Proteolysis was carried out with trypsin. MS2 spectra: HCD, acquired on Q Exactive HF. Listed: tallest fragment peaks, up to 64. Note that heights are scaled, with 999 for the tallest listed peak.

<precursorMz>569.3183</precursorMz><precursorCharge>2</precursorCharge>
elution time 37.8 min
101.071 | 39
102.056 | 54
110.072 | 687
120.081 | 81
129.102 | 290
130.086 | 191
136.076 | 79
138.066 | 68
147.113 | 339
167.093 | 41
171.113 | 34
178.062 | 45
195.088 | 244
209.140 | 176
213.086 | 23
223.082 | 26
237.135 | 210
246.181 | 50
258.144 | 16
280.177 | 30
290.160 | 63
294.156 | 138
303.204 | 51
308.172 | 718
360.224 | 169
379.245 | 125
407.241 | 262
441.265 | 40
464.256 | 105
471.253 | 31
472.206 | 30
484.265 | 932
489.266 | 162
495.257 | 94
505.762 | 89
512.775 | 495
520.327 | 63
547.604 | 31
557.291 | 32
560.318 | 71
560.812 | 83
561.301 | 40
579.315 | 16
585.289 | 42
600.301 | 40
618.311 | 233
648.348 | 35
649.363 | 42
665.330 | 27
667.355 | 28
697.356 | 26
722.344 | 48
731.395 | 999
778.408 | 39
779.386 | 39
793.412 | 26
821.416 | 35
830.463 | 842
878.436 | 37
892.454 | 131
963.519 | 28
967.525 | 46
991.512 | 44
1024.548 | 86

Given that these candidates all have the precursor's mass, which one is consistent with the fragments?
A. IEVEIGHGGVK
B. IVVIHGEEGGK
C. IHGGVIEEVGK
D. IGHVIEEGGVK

Option: D; peptide: IGHVIEEGGVK. How many b and y ions does each candidate match? 10 for A, 4 for B, 8 for C and 19 for D.

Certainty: 0.99
Annotation: y1 +K = 147.113, y2 +V = 246.181, y3 +G = 303.204, y4 +G = 360.224, y5 +E = 489.266, y6 +E = 618.311, y7 +I = 731.395, y8 +V = 830.463, y9 +H = 967.525, y9++ = 484.265, y10 +G = 1024.548, y10++ = 512.775, b2 +IG = 171.113, b3 +H = 308.172, b4 +V = 407.241, b5 +I = 520.327, b6 +E = 649.363, b7 +E = 778.408, b9 +GG = 892.454, y1-H2O = 129.102, y1-NH3 = 130.086, y5-H2O = 471.253, y6-H2O = 600.301, b3-H2O = 290.160, a3 = 280.177, a4 = 379.245, parent-H2O++ = 560.318, int. GH-CO = 167.093, int. GH = 195.088, int. HV-CO = 209.140, int. HV = 237.135, int. GHV = 294.156, Imm-E = 102.056, Imm-H = 110.072